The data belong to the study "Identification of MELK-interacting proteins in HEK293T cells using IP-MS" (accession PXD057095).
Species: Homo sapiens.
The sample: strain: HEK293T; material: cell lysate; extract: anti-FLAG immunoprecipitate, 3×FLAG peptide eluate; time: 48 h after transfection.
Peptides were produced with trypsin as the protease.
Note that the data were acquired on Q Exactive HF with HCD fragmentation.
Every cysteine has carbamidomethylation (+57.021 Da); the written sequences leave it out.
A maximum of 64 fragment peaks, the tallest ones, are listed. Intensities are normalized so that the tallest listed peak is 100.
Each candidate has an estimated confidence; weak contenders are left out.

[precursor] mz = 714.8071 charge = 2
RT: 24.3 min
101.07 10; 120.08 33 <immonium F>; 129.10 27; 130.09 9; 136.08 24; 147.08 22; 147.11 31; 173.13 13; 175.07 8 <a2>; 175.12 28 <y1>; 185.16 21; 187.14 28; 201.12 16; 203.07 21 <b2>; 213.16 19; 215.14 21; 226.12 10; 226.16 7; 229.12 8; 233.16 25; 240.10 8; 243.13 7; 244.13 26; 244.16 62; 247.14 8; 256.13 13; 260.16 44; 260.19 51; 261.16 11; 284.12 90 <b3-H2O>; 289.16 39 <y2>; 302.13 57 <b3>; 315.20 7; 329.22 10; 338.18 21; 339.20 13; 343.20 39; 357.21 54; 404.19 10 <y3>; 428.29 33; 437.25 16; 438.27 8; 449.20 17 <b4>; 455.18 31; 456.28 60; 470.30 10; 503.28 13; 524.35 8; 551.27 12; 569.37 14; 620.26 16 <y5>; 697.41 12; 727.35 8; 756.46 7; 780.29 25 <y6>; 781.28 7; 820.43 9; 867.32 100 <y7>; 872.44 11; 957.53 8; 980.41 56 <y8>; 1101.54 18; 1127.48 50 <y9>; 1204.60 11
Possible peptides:
1. DSVFLSCSEDNR: 99%
Modified residues: only the fixed ones | Bonds covered: 9 of 11 | Protein's organism: Homo sapiens | Residues the ladder does not order: D1-S2, S8-E9